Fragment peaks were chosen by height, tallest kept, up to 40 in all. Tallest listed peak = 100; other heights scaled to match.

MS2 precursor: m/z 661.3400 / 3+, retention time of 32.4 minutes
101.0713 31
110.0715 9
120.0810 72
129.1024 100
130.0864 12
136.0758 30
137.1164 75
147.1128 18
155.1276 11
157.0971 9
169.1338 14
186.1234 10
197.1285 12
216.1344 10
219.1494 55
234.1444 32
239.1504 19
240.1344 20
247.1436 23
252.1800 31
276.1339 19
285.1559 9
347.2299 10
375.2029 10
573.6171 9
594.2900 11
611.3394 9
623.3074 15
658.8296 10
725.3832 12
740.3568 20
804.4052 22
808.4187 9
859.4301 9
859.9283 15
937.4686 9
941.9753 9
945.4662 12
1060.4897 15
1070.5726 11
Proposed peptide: VFQKYAGKDGYNYTLSK
Confidence in the match: high
Mods: none; Theoretical neutral mass: 1980.9945 Da; Mass error: +1.8 ppm; Bonds covered: 13 of 16; From protein: Protein S100-A11 (S100A11, P31949); Organism: Homo sapiens; Precursor neutral mass: 1980.998 Da
Fragment assignments:
147.1128 → y1
234.1444 → y2
347.2299 → y3
611.3394 → y5
725.3832 → y6
945.4662 → y8
1060.4897 → y9
623.3074 → y11++
658.8296 → y12++
740.3568 → y13++
804.4052 → y14++
941.9753 → y16++
247.1436 → b2
375.2029 → b3
129.1024 → y1-H2O
130.0864 → y1-NH3
216.1344 → y2-H2O
859.4301 → y15-H2O++
859.9283 → y15-NH3++
219.1494 → a2
186.1234 → int GK
276.1339 → int FQ
101.0713 → immonium Q
120.0810 → immonium F
136.0758 → immonium Y

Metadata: Sample origin: Homo sapiens. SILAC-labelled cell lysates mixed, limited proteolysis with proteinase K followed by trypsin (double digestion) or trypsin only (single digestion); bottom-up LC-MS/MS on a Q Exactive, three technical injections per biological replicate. Ions fragmented via HCD.